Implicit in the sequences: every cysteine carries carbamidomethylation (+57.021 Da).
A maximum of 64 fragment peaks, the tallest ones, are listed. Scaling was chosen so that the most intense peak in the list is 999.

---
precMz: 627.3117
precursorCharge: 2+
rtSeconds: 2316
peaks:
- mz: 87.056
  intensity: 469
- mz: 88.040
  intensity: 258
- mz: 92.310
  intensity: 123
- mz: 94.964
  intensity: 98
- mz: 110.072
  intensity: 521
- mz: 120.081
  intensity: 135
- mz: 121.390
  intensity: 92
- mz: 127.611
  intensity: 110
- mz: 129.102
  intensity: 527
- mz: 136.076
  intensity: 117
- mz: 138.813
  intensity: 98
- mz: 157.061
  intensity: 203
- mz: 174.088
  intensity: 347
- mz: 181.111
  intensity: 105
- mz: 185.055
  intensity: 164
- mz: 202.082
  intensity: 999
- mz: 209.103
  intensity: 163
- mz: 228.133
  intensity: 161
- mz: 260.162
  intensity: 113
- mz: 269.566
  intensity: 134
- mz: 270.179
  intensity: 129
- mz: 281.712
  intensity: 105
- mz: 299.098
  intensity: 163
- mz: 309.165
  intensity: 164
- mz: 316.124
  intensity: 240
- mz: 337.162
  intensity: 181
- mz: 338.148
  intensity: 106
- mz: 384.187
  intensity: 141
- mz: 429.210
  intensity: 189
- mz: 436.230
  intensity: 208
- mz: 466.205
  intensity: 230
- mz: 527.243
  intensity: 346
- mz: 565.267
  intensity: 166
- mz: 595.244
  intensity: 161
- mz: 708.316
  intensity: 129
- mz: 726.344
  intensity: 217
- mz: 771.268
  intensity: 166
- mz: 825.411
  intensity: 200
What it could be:
1. NSNLVGAAHEEL (prob. 85%)
Formula: C52H84N16O20 | Theoretical neutral mass: 1252.6048 Da | Mass error: +3.2 ppm | Intensity explained: 56% | Taxon: Mus musculus | Peptide ends: one end was not made by the enzyme
Marked peaks: {"87.056": "a1", "110.072": "imm(H)", "174.088": "a2", "185.055": "b2-17", "202.082": "b2", "209.103": "int AH", "228.133": "int NL", "270.179": "int LVG", "299.098": "b3-17", "316.124": "b3", "337.162": "int GAAH", "338.148": "int AHE", "429.210": "b4", "527.243": "y4", "726.344": "y7", "825.411": "y8"}

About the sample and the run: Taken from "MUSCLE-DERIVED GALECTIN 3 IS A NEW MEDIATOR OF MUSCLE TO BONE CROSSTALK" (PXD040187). Material from Mus musculus was analysed. Proteins were digested with trypsin. Data were collected on Q Exactive.